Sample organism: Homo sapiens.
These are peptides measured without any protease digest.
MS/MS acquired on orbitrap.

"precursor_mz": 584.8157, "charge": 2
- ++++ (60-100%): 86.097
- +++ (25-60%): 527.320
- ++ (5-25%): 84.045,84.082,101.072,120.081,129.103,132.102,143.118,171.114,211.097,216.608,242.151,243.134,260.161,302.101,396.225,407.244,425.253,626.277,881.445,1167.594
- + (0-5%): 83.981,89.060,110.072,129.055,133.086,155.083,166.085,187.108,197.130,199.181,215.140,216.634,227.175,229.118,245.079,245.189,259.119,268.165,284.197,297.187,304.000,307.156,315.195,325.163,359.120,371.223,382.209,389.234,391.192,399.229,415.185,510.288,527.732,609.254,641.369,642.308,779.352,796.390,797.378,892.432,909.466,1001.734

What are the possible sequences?
GLIDENPGLQL (0.99)

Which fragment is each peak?
84.045 [immonium E-H2O], 86.097 [immonium L/I], 101.072 [immonium Q], 132.102 [y_1], 143.118 [a_2], 155.083 [internal-PG], 171.114 [b_2], 199.181 [internal-LI-CO], 227.175 [internal-LI], 229.118 [internal-ID], 242.151 [y_2-H2O], 243.134 [y_2-NH3], 245.079 [internal-DE], 260.161 [y_2], 268.165 [internal-PGL], 284.197 [b_3], 359.120 [internal-DEN], 382.209 [internal-NPGL], 396.225 [internal-PGLQ], 399.229 [b_4], 510.288 [y_5-NH3], 527.320 [y_5], 641.369 [y_6], 642.308 [b_6], 779.352 [b_8-NH3], 796.390 [b_8], 892.432 [b_9-NH3], 909.466 [b_9]

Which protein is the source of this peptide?
DNA-dependent protein kinase catalytic subunit (PRKDC, P78527), residues 2509 to 2519.

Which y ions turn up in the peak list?
y1, y2, y5 and y6.

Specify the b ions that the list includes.
b2, b3, b4, b6, b8 and b9.